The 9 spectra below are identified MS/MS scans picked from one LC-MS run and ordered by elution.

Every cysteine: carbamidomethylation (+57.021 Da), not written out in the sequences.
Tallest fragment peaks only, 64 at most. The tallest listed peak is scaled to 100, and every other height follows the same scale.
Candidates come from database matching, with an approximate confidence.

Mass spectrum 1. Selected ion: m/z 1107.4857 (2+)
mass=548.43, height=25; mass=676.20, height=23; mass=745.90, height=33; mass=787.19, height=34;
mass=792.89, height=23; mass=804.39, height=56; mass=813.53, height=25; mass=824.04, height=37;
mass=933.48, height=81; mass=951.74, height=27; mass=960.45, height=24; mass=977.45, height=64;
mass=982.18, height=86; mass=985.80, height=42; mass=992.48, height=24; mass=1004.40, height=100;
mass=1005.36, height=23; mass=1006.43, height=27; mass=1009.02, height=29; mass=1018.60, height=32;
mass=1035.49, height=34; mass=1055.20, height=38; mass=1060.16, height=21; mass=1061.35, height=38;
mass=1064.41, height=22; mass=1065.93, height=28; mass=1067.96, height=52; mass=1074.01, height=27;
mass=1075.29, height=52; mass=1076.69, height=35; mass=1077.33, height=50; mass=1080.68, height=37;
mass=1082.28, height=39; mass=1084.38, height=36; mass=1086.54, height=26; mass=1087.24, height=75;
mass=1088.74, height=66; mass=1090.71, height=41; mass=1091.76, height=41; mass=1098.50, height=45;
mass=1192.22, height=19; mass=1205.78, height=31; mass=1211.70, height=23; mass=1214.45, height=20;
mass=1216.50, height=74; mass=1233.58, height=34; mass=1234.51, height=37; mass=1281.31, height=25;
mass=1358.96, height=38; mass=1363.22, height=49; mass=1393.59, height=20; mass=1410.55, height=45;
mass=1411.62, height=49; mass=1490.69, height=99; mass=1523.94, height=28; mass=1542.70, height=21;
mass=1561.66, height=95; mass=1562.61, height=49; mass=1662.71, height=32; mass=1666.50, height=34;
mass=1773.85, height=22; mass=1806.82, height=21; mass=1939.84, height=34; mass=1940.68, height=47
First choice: MYEQTAQEQTAEQQSADQK [0.99]
Annotation:
548.43 → y5
676.20 → y6
804.39 → y7
933.48 → y8
1004.40 → y9
1233.58 → y11
1490.69 → y13
745.90 → y13(2+)
1561.66 → y14
1662.71 → y15
960.45 → y17(2+)
1410.55 → b12
1939.84 → b17
1773.85 → y16-NH3
1393.59 → b12-NH3
1806.82 → b16-H2O
1098.50 → precursor-H2O(2+)
1005.36 → y9 M+1
1411.62 → b12 M+1
1562.61 → y14 M+1
1940.68 → b17 M+1

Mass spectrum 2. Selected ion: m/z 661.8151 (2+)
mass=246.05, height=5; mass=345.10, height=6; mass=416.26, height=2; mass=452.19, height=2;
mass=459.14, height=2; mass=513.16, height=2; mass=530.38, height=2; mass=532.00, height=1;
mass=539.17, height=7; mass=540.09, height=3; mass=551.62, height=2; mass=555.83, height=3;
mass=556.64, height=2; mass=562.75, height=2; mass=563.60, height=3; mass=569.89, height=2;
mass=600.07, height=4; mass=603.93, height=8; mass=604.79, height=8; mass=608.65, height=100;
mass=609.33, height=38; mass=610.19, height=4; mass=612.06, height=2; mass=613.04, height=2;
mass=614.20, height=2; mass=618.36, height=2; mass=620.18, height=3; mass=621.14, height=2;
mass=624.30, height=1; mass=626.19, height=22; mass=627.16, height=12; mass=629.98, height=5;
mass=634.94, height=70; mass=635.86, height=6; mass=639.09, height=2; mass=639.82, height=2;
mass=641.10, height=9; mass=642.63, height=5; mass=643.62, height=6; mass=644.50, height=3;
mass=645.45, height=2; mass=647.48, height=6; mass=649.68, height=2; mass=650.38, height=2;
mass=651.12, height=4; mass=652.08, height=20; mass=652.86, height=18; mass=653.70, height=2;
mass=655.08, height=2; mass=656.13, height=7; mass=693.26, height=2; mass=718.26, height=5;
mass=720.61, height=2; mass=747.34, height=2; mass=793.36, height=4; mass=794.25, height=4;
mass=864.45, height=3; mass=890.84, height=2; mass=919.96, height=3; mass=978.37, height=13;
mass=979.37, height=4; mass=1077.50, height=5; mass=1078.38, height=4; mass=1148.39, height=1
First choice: NMVNATM(+15.99)EGLAR [0.90]
Annotation:
416.26 → y4
793.36 → y7
864.45 → y8
978.37 → y9
345.10 → b3
459.14 → b4
513.16 → b5-NH3
614.20 → b6-NH3
979.37 → y9 M+1

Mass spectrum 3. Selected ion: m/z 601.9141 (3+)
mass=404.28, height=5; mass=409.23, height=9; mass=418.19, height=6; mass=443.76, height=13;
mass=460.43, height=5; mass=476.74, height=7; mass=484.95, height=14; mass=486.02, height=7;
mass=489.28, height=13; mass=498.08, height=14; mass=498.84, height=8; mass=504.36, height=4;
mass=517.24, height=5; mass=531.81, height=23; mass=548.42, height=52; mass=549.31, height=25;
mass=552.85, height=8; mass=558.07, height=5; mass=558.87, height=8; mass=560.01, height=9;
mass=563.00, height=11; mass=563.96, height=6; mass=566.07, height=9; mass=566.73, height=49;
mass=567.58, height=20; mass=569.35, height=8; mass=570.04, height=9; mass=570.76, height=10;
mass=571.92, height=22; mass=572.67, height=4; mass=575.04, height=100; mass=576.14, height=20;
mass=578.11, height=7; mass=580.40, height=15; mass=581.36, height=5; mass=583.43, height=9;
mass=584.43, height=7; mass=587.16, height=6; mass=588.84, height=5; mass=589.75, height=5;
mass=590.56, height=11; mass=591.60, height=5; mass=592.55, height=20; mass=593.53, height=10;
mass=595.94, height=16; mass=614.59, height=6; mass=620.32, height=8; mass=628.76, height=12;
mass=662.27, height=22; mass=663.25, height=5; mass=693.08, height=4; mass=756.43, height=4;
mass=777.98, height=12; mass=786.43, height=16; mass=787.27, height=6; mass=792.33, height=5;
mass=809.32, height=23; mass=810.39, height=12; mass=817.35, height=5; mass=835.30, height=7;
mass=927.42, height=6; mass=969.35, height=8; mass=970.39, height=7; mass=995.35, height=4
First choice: TMGHCTFCFNGGDTAK [0.90]
Annotation:
548.42 → y6
662.27 → y7
809.32 → y8
969.35 → y9
558.87 → y10(2+)
786.43 → y14(2+)
587.16 → b5
835.30 → b7
995.35 → b8
498.08 → b8(2+)
571.92 → b9(2+)
628.76 → b10(2+)
817.35 → b7-H2O
489.28 → b8-H2O(2+)
595.94 → precursor-H2O(3+)
549.31 → y6 M+1
663.25 → y7 M+1
810.39 → y8 M+1

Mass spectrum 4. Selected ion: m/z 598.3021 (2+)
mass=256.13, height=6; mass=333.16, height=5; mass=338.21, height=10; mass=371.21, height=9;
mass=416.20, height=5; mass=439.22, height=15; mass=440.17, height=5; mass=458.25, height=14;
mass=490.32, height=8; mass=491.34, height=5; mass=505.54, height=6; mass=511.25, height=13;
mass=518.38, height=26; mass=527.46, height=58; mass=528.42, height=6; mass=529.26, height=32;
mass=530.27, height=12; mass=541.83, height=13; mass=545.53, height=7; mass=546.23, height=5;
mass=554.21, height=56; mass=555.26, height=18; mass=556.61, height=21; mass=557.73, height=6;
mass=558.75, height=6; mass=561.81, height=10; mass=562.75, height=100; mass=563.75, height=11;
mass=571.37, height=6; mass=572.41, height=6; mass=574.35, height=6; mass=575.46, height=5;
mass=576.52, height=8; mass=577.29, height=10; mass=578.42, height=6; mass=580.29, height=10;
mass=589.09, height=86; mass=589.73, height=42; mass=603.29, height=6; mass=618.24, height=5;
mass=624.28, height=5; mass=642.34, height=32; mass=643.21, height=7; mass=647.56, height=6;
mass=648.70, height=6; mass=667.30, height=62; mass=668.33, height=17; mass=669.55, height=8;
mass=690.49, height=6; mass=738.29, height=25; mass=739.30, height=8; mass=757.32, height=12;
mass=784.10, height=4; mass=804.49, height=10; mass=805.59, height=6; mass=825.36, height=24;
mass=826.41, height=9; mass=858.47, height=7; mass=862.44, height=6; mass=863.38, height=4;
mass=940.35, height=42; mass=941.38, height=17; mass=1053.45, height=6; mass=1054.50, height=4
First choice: AAIDSAIDTYR [0.99]
Annotation:
338.21 → y2
439.22 → y3
554.21 → y4
667.30 → y5
738.29 → y6
825.36 → y7
940.35 → y8
1053.45 → y9
527.46 → y9(2+)
562.75 → y10(2+)
256.13 → b3
371.21 → b4
458.25 → b5
529.26 → b6
642.34 → b7
757.32 → b8
858.47 → b9
518.38 → y9-H2O(2+)
511.25 → b6-H2O
624.28 → b7-H2O
589.09 → precursor-H2O(2+)
530.27 → b6 M+1
555.26 → y4 M+1
643.21 → b7 M+1
668.33 → y5 M+1
826.41 → y7 M+1
941.38 → y8 M+1
1054.50 → y9 M+1

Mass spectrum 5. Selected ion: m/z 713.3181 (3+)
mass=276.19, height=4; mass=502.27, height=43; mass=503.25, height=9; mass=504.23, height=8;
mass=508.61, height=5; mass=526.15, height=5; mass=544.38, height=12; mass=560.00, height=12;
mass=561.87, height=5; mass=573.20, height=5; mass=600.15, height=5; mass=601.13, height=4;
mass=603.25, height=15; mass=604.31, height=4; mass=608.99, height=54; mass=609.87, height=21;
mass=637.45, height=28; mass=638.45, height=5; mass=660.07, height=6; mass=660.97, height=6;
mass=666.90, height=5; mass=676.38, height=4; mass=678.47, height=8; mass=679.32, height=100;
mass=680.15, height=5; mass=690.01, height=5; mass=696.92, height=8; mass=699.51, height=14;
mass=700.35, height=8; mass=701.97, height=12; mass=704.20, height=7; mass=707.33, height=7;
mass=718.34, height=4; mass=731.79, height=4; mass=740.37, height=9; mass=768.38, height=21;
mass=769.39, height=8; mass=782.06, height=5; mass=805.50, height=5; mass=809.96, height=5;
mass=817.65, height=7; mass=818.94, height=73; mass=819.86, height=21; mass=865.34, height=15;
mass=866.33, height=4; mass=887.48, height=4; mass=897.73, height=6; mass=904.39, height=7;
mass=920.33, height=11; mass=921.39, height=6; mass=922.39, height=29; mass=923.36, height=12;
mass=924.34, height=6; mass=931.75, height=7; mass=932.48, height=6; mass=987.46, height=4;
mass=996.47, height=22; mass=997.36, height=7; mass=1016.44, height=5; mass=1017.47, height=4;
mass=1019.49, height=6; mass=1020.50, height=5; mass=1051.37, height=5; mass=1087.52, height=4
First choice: MYLHAEAAEAEGFDTPEEK [0.99]
Annotation:
276.19 → y2
502.27 → y4
603.25 → y5
718.34 → y6
865.34 → y7
922.39 → y8
1051.37 → y9
561.87 → y10(2+)
887.48 → b8
1016.44 → b9
1087.52 → b10
544.38 → b10(2+)
608.99 → b11(2+)
637.45 → b12(2+)
768.38 → b14(2+)
818.94 → b15(2+)
996.47 → b18(2+)
904.39 → y8-H2O
701.97 → b13-H2O(2+)
503.25 → y4 M+1
604.31 → y5 M+1
866.33 → y7 M+1
923.36 → y8 M+1
1017.47 → b9 M+1

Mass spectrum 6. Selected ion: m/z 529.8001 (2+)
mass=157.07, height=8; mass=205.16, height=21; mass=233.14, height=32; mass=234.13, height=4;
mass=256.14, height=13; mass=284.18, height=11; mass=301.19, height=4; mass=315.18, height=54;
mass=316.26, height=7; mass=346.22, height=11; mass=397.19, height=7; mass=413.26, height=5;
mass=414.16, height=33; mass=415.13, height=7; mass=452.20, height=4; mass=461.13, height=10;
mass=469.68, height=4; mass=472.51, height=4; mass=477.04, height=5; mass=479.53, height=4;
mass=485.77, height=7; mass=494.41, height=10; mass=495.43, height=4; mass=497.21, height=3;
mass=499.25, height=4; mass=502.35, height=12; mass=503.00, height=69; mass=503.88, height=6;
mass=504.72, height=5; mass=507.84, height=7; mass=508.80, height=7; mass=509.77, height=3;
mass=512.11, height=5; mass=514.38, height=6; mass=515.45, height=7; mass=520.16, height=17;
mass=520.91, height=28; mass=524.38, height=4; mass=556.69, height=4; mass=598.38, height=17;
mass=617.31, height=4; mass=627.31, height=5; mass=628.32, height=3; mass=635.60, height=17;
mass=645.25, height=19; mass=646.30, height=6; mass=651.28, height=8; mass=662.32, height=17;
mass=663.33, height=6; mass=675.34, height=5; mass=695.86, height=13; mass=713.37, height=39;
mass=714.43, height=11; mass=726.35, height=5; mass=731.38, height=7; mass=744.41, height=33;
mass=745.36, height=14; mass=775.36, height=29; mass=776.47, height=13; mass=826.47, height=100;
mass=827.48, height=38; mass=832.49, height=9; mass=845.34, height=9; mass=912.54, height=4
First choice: TMLDAIVPAK [0.99]
Annotation:
315.18 → y3
414.16 → y4
598.38 → y6
713.37 → y7
826.47 → y8
233.14 → b2
346.22 → b3
461.13 → b4
645.25 → b6
744.41 → b7
912.54 → b9
397.19 → y4-NH3
627.31 → b6-H2O
726.35 → b7-H2O
205.16 → a2
617.31 → a6
520.91 → precursor-H2O(2+)
415.13 → y4 M+1
646.30 → b6 M+1
714.43 → y7 M+1
745.36 → b7 M+1
827.48 → y8 M+1

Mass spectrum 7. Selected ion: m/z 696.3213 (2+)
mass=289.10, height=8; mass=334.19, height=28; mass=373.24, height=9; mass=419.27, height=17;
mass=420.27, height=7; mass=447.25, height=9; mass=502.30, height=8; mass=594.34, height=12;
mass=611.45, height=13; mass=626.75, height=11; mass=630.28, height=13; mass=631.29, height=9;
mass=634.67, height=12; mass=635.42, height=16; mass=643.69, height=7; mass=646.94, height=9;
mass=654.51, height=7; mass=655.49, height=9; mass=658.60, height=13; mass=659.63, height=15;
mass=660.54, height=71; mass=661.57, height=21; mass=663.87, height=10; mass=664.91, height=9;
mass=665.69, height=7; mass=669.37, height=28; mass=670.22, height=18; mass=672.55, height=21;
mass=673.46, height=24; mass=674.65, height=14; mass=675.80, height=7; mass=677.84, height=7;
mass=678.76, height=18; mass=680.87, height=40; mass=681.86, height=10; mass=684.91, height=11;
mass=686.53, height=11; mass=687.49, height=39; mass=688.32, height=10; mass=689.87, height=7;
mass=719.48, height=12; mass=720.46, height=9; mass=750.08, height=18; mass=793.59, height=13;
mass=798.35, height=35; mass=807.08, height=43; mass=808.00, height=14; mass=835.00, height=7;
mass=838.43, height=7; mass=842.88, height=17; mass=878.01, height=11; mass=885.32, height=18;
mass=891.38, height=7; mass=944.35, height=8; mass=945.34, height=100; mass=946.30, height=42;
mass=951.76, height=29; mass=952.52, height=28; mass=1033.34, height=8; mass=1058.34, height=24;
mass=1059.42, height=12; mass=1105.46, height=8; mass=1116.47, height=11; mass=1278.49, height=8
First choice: IGYIFEDYDEK [0.99]
Annotation:
669.37 → y5
798.35 → y6
945.34 → y7
1058.34 → y8
611.45 → y9(2+)
1278.49 → y10
334.19 → b3
447.25 → b4
594.34 → b5
838.43 → b7
1116.47 → b9
373.24 → y3-H2O
419.27 → a4
687.49 → precursor-H2O(2+)
946.30 → y7 M+1
1059.42 → y8 M+1

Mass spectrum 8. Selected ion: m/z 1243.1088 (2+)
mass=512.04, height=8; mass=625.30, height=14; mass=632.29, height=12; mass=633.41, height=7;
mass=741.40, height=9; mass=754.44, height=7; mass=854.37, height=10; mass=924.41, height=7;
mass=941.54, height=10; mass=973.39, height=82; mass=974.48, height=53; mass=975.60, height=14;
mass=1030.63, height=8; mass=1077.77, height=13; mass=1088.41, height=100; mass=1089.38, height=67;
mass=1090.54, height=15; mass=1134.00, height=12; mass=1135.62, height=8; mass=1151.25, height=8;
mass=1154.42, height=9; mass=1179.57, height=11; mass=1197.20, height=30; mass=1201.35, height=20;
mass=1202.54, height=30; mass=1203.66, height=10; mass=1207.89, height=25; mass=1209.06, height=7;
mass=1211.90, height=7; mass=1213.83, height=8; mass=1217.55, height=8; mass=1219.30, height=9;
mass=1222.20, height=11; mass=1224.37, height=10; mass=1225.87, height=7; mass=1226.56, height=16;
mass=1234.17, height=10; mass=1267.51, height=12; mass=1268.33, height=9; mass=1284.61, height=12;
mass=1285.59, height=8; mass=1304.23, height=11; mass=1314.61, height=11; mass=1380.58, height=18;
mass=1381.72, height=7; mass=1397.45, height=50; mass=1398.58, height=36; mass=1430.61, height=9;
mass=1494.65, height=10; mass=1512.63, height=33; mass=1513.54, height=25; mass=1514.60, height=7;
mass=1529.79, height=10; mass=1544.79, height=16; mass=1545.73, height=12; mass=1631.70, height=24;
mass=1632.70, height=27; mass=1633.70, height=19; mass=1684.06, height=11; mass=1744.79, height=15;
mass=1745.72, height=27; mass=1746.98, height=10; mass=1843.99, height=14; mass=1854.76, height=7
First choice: QVDADIVLSDDLIDPEDWGTIR [0.90]
Annotation:
632.29 → y5
973.39 → y8
1088.41 → y9
1314.61 → y11
1544.79 → y13
1631.70 → y14
1744.79 → y15
741.40 → b7
854.37 → b8
941.54 → b9
1284.61 → b12
1397.45 → b13
1512.63 → b14
512.04 → b5-NH3
625.30 → b6-NH3
924.41 → b9-NH3
1154.42 → b11-NH3
1267.51 → b12-NH3
1380.58 → b13-NH3
1494.65 → b14-H2O
1234.17 → precursor-H2O(2+)
974.48 → y8 M+1
1089.38 → y9 M+1
1268.33 → b12-NH3 M+1
1285.59 → b12 M+1
1381.72 → b13-NH3 M+1
1398.58 → b13 M+1
1513.54 → b14 M+1
1545.73 → y13 M+1
1632.70 → y14 M+1

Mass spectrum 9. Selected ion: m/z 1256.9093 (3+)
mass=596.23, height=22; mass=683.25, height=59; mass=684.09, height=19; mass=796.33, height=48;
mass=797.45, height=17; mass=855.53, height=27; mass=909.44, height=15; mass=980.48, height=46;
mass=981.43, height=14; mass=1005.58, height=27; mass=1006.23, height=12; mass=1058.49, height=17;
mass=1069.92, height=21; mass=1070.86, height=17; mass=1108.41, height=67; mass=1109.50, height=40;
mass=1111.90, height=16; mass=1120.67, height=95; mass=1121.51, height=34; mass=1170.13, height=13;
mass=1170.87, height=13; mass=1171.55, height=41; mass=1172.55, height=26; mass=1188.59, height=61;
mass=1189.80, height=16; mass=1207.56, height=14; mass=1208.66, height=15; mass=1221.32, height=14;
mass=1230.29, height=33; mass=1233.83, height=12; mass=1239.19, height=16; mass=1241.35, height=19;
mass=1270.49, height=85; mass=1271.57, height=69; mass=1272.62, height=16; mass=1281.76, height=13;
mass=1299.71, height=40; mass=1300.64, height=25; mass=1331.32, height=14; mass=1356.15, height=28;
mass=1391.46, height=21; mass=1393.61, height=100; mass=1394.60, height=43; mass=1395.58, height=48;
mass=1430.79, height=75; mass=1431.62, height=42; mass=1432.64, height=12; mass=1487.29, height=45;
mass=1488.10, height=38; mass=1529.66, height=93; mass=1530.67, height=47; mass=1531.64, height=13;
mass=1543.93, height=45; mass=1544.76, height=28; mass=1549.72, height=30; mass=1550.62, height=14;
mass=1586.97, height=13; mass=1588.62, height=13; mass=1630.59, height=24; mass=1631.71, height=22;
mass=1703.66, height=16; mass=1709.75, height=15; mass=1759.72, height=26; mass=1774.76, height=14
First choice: LGIGQSEDEEIVCVTENDACGVDAVQAILSCTMGK [0.99]
Annotation:
596.23 → y5
683.25 → y6
796.33 → y7
909.44 → y8
980.48 → y9
1108.41 → y10
1207.56 → y11
1393.61 → y13
1549.72 → y15
1709.75 → y16
855.53 → y16(2+)
1005.58 → y19(2+)
1069.92 → y20(2+)
1120.67 → y21(2+)
1170.13 → y22(2+)
1299.71 → y24(2+)
1356.15 → y25(2+)
1058.49 → b10
1171.55 → b11
1270.49 → b12
1529.66 → b14
1630.59 → b15
1759.72 → b16
1188.59 → b22(2+)
1281.76 → b24(2+)
1331.32 → b25(2+)
1395.58 → b26(2+)
1430.79 → b27(2+)
1487.29 → b28(2+)
1543.93 → b29(2+)
684.09 → y6 M+1
797.45 → y7 M+1
981.43 → y9 M+1
1109.50 → y10 M+1
1172.55 → b11 M+1
1271.57 → b12 M+1
1394.60 → y13 M+1
1530.67 → b14 M+1
1550.62 → y15 M+1
1631.71 → b15 M+1

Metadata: Sample organism: Eubacterium limosum. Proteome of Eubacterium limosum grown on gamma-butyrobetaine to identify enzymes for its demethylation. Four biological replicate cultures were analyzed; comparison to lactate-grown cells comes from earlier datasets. Cleavage enzyme: trypsin. Mass spectrometer used: Orbitrap Fusion. Expect fragment mass errors of up to 0.5 m/z.